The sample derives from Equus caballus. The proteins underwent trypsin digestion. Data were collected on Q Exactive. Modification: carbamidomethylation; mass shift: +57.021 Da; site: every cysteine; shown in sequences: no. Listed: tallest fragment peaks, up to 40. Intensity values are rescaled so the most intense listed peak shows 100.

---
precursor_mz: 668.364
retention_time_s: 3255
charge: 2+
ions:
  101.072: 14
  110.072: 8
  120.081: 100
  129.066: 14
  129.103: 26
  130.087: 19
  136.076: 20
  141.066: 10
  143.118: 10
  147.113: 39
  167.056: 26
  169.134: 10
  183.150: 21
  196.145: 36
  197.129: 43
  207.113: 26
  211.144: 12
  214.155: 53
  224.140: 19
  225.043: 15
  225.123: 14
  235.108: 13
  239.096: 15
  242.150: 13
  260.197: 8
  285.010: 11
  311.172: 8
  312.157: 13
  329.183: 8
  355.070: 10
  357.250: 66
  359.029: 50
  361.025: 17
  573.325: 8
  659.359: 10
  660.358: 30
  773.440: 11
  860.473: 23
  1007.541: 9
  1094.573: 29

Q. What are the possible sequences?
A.
1. QLSFSLSSEPIK 0.99

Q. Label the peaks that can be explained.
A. 101.072 [a1] | 120.081 [imm F] | 129.103 [y1-H2O] | 130.087 [y1-NH3] | 147.113 [y1] | 183.150 [int(PI-CO)] | 207.113 [int(SF-CO)] | 211.144 [int(PI)] | 214.155 [a2] | 224.140 [b2-H2O] | 225.123 [b2-NH3] | 235.108 [int(SF)] | 242.150 [b2] | 260.197 [y2] | 311.172 [b3-H2O] | 312.157 [b3-NH3] | 329.183 [b3] | 357.250 [y3] | 573.325 [y5] | 659.359 [p-H2O 2+] | 660.358 [y6] | 773.440 [y7] | 860.473 [y8] | 1007.541 [y9] | 1094.573 [y10]

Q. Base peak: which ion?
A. m/z 120.081 is imm F: the immonium ion of phenylalanine.

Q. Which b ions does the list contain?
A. b2 and b3.

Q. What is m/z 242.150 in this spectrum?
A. m/z 242.150 is due to b2, that is, the first 2 residues (QL), charge 1+.

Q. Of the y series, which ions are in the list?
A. y1, y2, y3, y5, y6, y7, y8, y9 and y10.